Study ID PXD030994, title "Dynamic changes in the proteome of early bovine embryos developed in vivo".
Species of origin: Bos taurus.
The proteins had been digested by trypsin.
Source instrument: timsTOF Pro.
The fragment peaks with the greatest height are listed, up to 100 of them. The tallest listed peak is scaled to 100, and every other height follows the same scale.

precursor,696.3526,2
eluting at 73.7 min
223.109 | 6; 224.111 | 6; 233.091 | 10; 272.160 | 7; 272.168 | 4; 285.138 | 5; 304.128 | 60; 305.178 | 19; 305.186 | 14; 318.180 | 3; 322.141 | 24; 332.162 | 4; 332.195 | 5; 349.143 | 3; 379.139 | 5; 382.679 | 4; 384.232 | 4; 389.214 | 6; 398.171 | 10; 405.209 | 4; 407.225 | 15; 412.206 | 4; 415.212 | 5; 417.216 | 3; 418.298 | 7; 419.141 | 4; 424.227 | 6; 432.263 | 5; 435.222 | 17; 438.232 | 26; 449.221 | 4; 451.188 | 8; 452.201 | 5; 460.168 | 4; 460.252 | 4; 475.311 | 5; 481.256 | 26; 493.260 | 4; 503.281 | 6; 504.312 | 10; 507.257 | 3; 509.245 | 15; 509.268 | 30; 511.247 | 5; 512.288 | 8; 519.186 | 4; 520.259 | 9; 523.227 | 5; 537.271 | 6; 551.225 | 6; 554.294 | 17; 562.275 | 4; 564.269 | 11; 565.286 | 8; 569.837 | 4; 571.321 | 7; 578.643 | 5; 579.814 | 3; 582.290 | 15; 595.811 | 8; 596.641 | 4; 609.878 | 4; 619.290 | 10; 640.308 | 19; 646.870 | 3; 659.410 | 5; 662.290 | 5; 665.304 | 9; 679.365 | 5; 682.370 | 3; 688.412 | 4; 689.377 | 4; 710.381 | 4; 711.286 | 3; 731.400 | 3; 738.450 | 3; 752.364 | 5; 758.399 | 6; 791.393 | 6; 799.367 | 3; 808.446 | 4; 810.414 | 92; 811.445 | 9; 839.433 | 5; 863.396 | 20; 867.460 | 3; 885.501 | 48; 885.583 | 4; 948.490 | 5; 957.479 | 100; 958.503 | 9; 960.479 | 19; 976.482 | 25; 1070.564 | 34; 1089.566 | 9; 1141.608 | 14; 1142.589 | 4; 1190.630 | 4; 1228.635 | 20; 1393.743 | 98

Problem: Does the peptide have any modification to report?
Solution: Negative.

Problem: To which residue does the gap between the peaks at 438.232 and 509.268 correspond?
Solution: A difference of 71.036 is observed; it matches alanine (A), residue mass 71.037.

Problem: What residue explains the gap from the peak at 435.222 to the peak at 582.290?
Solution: Gap 147.068: phenylalanine (F), residue mass 147.068.

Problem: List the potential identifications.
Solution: YSALFLGMAYGAK, probability 0.99

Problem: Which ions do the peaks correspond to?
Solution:
438.232,y4
509.268,y5
640.308,y6
810.414,y8
957.479,y9
1070.564,y10
1141.608,y11
1228.635,y12
322.141,b3
435.222,b4
582.290,b5
233.091,b2-H2O
304.128,b3-H2O
417.216,b4-H2O
223.109,a2
407.225,a4
554.294,a5
272.160,SAL internal
318.180,FLG internal
332.195,ALF internal
449.221,FLGM internal

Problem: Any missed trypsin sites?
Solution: No missed cleavages.

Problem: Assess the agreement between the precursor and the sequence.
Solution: Calculation gives m/z 696.3550, hence an error of -3.5 ppm.

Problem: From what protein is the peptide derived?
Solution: ATP synthase F(0) complex subunit e, mitochondrial (ATP5ME, Q00361), residues 16 to 28 (other genes whose proteins hold it: 1).

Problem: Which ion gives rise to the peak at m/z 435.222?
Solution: The signal at m/z 435.222 is annotated b4: the first 4 residues (YSAL), charge 1+.